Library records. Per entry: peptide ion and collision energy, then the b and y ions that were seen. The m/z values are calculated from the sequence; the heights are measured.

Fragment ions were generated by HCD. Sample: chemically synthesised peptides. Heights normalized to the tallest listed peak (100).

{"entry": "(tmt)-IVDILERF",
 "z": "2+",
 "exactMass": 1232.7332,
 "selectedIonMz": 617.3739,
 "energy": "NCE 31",
 "mz_array": [166.0863, 322.1874, 343.2543, 442.3227, 451.2299, 534.8344, 557.3496, 564.3140, 670.4337, 677.3981, 783.5178, 792.4250, 891.4935, 912.5604],
 "intensity_array": [9, 23, 24, 11, 3, 26, 100, 5, 40, 84, 35, 11, 32, 31],
 "annotation": ["y1", "y2", "b1", "b2", "y3", "b7^2+", "b3", "y4", "b4", "y5", "b5", "y6", "y7", "b6"]}

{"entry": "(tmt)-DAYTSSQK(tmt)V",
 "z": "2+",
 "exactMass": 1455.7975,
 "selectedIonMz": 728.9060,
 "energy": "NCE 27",
 "mz_array": [345.1971, 416.2343, 475.3441, 579.2976, 670.3665, 680.3453, 690.4348, 777.4668, 878.5145, 1041.5778, 1112.6149],
 "intensity_array": [50, 38, 12, 38, 100, 25, 25, 25, 38, 25, 25],
 "annotation": ["b1", "b2", "y2", "b3", "b8^2+", "b4", "y4", "y5", "y6", "y7", "y8"]}

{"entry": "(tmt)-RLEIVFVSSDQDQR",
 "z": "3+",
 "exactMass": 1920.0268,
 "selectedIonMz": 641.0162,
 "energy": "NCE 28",
 "mz_array": [175.1190, 303.1775, 314.7026, 371.2447, 374.6646, 420.7789, 467.7149, 494.3131, 541.2491, 543.8473, 546.2631, 587.3633, 628.3979, 630.8793, 661.2900, 688.3928, 741.4821, 748.3220, 752.4221, 809.9355, 835.3541, 840.5505, 873.9648, 934.4225, 987.6189, 1081.4908, 1086.6873, 1180.5593, 1293.6433],
 "intensity_array": [6, 100, 15, 8, 1, 33, 3, 50, 2, 51, 20, 19, 2, 7, 8, 35, 3, 13, 5, 88, 38, 8, 4, 12, 8, 7, 3, 1, 1],
 "annotation": ["y1", "y2", "b3^2+", "b4^2+", "y6^2+", "b5^2+", "y8^2+", "b6^2+", "y9^2+", "b7^2+", "y4", "b8^2+", "b3", "b9^2+", "y5", "b10^2+", "b4", "y6", "b11^2+", "b12^2+", "y7", "b5", "b13^2+", "y8", "b6", "y9", "b7", "y10", "y11"]}

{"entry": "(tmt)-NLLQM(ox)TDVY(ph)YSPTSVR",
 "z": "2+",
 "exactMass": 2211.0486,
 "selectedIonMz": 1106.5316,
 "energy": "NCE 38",
 "mz_array": [175.1190, 274.1874, 344.2131, 361.2194, 457.2972, 559.3198, 570.3813, 646.3519, 698.4398, 809.4152, 845.4752, 1052.4448, 1061.5498, 1151.5133, 1266.5402, 1367.5879, 1403.6479, 1514.6233],
 "intensity_array": [51, 12, 88, 19, 100, 36, 82, 19, 51, 13, 4, 12, 9, 39, 19, 11, 3, 3],
 "annotation": ["y1", "y2", "b1", "y3", "b2", "y5", "b3", "y6", "b4", "y7", "b5", "y8", "b7", "y9", "y10", "y11", "b9", "y12"]}

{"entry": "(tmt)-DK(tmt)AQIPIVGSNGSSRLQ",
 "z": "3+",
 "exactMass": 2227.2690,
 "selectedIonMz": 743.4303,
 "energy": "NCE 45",
 "mz_array": [147.0764, 260.1605, 345.1971, 351.7312, 387.2497, 416.2616, 451.2790, 503.2936, 507.8210, 556.3474, 612.8895, 647.3471, 702.4550, 761.3900, 773.4922, 848.4221, 901.5507, 905.4435, 1004.5120, 1014.6348, 1117.5961, 1214.6488],
 "intensity_array": [6, 4, 17, 11, 25, 2, 100, 2, 21, 6, 4, 5, 6, 3, 8, 3, 12, 11, 9, 2, 2, 9],
 "annotation": ["y1", "y2", "b1", "b2^2+", "b3^2+", "y3", "b4^2+", "y4", "b5^2+", "b6^2+", "b7^2+", "y6", "b2", "y7", "b3", "y8", "b4", "y9", "y10", "b5", "y11", "y12"]}

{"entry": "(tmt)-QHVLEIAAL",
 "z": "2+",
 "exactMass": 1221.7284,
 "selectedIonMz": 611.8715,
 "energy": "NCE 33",
 "mz_array": [132.1019, 203.1390, 274.1761, 354.2237, 358.2288, 418.7450, 475.2870, 495.2877, 510.8056, 546.3242, 594.3561, 707.4402, 836.4828, 949.5668, 1020.6039],
 "intensity_array": [3, 4, 1, 14, 1, 100, 33, 8, 21, 3, 8, 3, 8, 2, 1],
 "annotation": ["y1", "y2", "y3", "b4^2+", "b1", "b5^2+", "b6^2+", "b2", "b7^2+", "b8^2+", "b3", "b4", "b5", "b6", "b7"]}

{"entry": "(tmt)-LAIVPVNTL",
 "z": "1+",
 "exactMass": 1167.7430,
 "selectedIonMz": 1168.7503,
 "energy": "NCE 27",
 "mz_array": [343.2543, 414.2914, 527.3754, 543.3137, 626.4438, 642.3821, 723.4966, 822.5651, 936.6080, 1037.6556],
 "intensity_array": [4, 8, 29, 13, 100, 4, 1, 7, 4, 4],
 "annotation": ["b1", "b2", "b3", "y5", "b4", "y6", "b5", "b6", "b7", "b8"]}

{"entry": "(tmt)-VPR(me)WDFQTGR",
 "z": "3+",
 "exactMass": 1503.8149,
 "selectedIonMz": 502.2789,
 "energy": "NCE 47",
 "mz_array": [175.1190, 232.1404, 298.7077, 329.2386, 333.1881, 426.2914, 449.2608, 461.2467, 522.7950, 586.8243, 588.7991, 608.3151, 723.3420, 897.5144, 909.4213],
 "intensity_array": [42, 15, 9, 100, 17, 3, 83, 16, 6, 2, 6, 58, 26, 2, 18],
 "annotation": ["y1", "y2", "b3^2+", "b1", "y3", "b2", "b5^2+", "y4", "b6^2+", "b7^2+", "y9^2+", "y5", "y6", "b5", "y7"]}

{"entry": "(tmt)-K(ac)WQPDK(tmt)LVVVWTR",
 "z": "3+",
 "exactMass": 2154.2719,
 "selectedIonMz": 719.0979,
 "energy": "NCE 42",
 "mz_array": [175.1190, 276.1666, 357.7104, 400.2757, 462.2459, 561.3143, 586.3550, 615.4002, 642.3793, 660.3828, 698.9213, 714.4136, 721.4401, 748.4555, 759.4512, 785.4694, 797.9897, 847.5239, 872.5353, 878.5090, 926.4933, 1283.7512, 1441.8728],
 "intensity_array": [54, 9, 5, 100, 14, 12, 33, 55, 36, 18, 37, 49, 33, 37, 13, 10, 22, 11, 10, 9, 22, 7, 13],
 "annotation": ["y1", "y2", "b3^2+", "b1", "y3", "y4", "b2", "y8^2+", "b6^2+", "y5", "b7^2+", "b3", "y10^2+", "b8^2+", "y6", "y11^2+", "b9^2+", "b10^2+", "y7", "y12^2+", "b5", "b6", "y10"]}

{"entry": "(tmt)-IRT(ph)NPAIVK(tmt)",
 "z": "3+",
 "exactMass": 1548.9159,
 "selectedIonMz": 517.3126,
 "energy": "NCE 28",
 "mz_array": [250.1813, 294.7177, 340.6883, 343.2543, 376.2757, 378.7627, 397.7098, 435.7841, 446.2362, 475.3441, 481.7547, 538.2968, 587.8310, 588.4282, 604.3417, 659.4653, 756.5181, 794.4123, 870.5610],
 "intensity_array": [6, 1, 82, 2, 29, 12, 100, 5, 11, 60, 75, 51, 11, 40, 3, 6, 48, 2, 19],
 "annotation": ["b2^2+", "y3^2+", "b3^2+", "b1", "y1", "y5^2+", "b4^2+", "y6^2+", "b5^2+", "y2", "b6^2+", "b7^2+", "b8^2+", "y3", "y8^2+", "y4", "y5", "b4", "y6"]}

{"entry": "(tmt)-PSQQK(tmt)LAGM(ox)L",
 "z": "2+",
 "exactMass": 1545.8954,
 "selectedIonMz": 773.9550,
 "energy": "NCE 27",
 "mz_array": [279.1373, 336.1588, 407.1959, 414.2550, 514.3187, 542.3136, 570.8607, 606.3793, 634.8900, 670.3721, 708.4077, 877.5378, 1005.5964, 1140.7141],
 "intensity_array": [4, 4, 4, 10, 27, 11, 62, 100, 41, 11, 63, 6, 5, 3],
 "annotation": ["y2", "y3", "y4", "b2", "b5^2+", "b3", "b6^2+", "b7^2+", "b8^2+", "b4", "b9^2+", "y6", "y7", "b6"]}

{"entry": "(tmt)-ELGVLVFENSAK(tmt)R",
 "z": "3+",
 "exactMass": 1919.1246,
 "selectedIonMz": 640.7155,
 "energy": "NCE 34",
 "mz_array": [175.1190, 345.7266, 359.2128, 402.7481, 628.3867, 724.9248, 741.4708, 781.4668, 840.5392, 873.5137],
 "intensity_array": [25, 50, 50, 100, 50, 25, 50, 50, 50, 25],
 "annotation": ["y1", "y4^2+", "b1", "y5^2+", "b4", "y11^2+", "b5", "y12^2+", "b6", "b12^2+"]}

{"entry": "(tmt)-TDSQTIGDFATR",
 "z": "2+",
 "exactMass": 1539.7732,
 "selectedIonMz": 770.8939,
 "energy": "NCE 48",
 "mz_array": [175.1190, 276.1666, 331.2179, 347.2037, 446.2448, 494.2722, 533.2769, 609.2991, 661.3354, 666.3206, 779.4046, 875.4672, 880.4523, 932.4886, 1047.5156, 1095.5430],
 "intensity_array": [100, 13, 24, 13, 83, 75, 29, 3, 37, 5, 2, 3, 2, 1, 8, 6],
 "annotation": ["y1", "y2", "b1", "y3", "b2", "y4", "b3", "y5", "b4", "y6", "y7", "b6", "y8", "b7", "b8", "y10"]}